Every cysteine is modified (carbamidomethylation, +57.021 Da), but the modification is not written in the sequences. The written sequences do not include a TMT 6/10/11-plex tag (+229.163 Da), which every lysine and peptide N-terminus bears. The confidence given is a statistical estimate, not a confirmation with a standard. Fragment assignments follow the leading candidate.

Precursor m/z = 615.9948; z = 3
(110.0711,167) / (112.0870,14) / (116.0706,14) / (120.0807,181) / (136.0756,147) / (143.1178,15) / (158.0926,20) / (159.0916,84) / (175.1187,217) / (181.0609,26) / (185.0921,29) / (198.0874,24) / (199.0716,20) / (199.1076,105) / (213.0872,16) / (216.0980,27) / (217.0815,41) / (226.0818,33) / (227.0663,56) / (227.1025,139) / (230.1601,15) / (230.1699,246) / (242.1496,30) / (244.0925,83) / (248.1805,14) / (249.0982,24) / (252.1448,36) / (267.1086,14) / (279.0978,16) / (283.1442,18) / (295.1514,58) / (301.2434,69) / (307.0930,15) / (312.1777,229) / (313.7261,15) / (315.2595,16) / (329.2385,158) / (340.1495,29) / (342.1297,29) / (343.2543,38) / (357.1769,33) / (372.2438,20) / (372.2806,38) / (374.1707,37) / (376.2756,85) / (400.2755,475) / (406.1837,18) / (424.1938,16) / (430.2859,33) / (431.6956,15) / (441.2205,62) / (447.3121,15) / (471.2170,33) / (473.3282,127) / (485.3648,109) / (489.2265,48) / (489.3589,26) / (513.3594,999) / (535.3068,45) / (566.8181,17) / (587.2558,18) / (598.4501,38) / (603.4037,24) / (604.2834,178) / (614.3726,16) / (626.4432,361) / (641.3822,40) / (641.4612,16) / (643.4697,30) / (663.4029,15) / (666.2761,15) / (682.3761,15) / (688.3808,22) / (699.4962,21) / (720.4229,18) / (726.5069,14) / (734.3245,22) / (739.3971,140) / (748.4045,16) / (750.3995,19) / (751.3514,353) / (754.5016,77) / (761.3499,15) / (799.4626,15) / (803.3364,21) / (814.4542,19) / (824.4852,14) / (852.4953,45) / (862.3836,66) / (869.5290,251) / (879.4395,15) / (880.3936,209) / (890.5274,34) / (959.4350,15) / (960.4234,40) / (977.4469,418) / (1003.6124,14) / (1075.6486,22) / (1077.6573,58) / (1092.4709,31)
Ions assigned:
110.0711 H immonium
112.0870 R-NH3 immonium
120.0807 F immonium
136.0756 Y immonium
158.0926 y1-NH3
175.1187 y1
185.0921 DP-CO internal
199.1076 PE-CO internal
213.0872 DP internal
216.0980 QD-CO internal
227.1025 PE internal
230.1699 cleaved tag
242.1496 LQ internal
244.0925 QD internal
249.0982 EH-H2O internal
267.1086 EH internal
295.1514 y2-NH3
301.2434 a1
312.1777 y2
329.2385 b1
342.1297 DPE internal
357.1769 LQD internal
372.2806 a2
374.1707 PEF internal
400.2755 b2
424.1938 y3-NH3
431.6956 y6-H2O++
441.2205 y3
485.3648 a3
489.2265 y7++
513.3594 b3
587.2558 y4-NH3
598.4501 a4
604.2834 y4
626.4432 b4
666.2761 PEFYE internal
726.5069 a5
734.3245 y5-NH3
751.3514 y5
754.5016 b5
803.3364 PEFYEH internal
852.4953 b6-NH3
862.3836 y6-H2O
869.5290 b6
880.3936 y6
959.4350 y7-H2O
960.4234 y7-NH3
977.4469 y7
1092.4709 y8
First choice: VALLQDPEFYEHR - 99%
PTMs: only the fixed ones
Calculated monoisotopic mass: 1844.9624 Da
Matched intensity: 80%
Cleavages seen: 12 of 12
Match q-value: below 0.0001

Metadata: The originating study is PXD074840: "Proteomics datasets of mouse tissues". Taxonomy: Mus musculus. Recorded for this sample: strain: C57BL/6N; sex: male and female mixed in TMT set. Digestion enzyme: trypsin. The mass spectrometer used was Orbitrap Exploris 240, with HCD as the fragmentation method.